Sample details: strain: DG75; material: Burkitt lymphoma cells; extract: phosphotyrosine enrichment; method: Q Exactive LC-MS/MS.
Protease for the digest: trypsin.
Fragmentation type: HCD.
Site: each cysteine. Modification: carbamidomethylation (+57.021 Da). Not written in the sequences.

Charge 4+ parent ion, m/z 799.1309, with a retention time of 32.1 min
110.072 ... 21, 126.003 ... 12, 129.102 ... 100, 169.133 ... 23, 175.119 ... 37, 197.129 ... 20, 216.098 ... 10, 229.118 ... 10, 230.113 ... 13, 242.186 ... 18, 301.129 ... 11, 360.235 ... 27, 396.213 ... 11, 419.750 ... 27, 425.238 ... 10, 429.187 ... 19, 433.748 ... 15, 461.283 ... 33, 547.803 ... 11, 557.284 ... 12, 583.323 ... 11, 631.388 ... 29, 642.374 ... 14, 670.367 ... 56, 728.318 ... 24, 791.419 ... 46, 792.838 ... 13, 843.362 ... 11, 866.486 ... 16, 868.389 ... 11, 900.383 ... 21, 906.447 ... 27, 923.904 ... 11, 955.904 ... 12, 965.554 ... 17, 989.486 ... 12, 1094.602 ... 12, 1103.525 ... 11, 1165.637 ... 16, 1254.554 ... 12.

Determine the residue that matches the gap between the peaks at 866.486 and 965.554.
The peaks are 99.068 apart, matching valine (V) with residue mass 99.068.

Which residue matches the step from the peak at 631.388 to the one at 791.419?
Peak-to-peak difference 160.031; matches cysteine (C) with carbamidomethylation, residue mass 160.031.

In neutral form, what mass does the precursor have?
3192.494 Da, obtained as 4 × (m/z − 1.00728).

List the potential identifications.
LKQYHPVVEATQNTESNSNM(+15.99)DCGLTGKR
Probability correct: 98%

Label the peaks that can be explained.
670.367 → b5
791.419 → y7
175.119 → y1
461.283 → y4
631.388 → y6
906.447 → y8
360.235 → y3
728.318 → y13 2+
169.133 → int PV-CO
900.383 → y16 2+
110.072 → immonium H
197.129 → int PV
429.187 → int QYH
242.186 → b2
965.554 → b8
1165.637 → b10
866.486 → b7
433.748 → b7 2+
642.374 → a5
792.838 → y14 2+
230.113 → int TQ
1094.602 → b9
955.904 → y17-NH3 2+
1254.554 → y11
557.284 → int KQYH
989.486 → y9-CH4SO
547.803 → b9 2+
301.129 → int YH
583.323 → b10 2+
843.362 → y15 2+
396.213 → y7 2+
868.389 → y16-CH4SO 2+
1103.525 → y10-CH4SO
229.118 → int VE
425.238 → b7-NH3 2+
216.098 → int NT

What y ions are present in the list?
y1, y3, y4, y6, y7, y8, y11, y13, y14, y15 and y16.